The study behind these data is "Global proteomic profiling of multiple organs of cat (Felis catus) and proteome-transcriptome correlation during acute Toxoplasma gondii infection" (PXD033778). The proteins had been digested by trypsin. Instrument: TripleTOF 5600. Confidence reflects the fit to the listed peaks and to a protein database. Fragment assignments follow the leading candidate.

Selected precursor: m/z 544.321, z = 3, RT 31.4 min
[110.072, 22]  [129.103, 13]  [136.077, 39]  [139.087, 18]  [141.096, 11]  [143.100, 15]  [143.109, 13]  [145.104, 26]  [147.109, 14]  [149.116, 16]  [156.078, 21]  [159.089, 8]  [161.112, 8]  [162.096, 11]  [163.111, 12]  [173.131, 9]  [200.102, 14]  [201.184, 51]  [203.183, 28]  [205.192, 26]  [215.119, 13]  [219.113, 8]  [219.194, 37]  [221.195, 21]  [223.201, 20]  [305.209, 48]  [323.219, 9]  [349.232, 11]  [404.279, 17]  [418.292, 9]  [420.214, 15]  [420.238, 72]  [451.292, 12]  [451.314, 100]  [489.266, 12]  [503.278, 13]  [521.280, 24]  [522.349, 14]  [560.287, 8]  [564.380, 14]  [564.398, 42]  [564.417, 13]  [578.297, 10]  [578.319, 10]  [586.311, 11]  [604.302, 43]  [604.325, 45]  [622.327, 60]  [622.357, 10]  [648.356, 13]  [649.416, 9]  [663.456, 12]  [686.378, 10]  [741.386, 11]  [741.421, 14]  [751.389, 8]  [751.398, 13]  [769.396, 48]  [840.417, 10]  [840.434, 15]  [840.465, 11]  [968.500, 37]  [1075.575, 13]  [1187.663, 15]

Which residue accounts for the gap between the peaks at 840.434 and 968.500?
Gap: 128.066 | Match: glutamine (Q) | Residue mass: 128.059

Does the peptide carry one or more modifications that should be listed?
Yes, it is modified: an iTRAQ 8-plex tag on the N-terminus and an iTRAQ 8-plex tag on K9.

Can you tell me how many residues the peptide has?
9 residues.

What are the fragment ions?
y1 +K[iTRAQ8plex] at 451.314, y2 +L at 564.398, y3 +V at 663.456, b1 +[iTRAQ8plex]-D at 420.238, b2 +T at 521.280, b3 +T at 622.327, b4 +F at 769.396, b5 +A at 840.434, b6 +Q at 968.500, b2-H2O at 503.278, b3-H2O at 604.325, b4-H2O at 751.389, intact tag at 305.209

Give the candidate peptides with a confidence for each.
[iTRAQ8plex]-DTTFAQVLK[iTRAQ8plex] - 0.99

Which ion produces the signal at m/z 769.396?
That's b4 at m/z 769.396, in other words the first 4 residues (DTTF), charge 1+.

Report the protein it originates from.
CCR4-NOT transcription complex subunit 9 (CNOT9, A0ABI7YQB0), residues 259 to 267.

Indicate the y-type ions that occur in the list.
y1, y2 and y3.

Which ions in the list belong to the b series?
b1, b2, b3, b4, b5 and b6.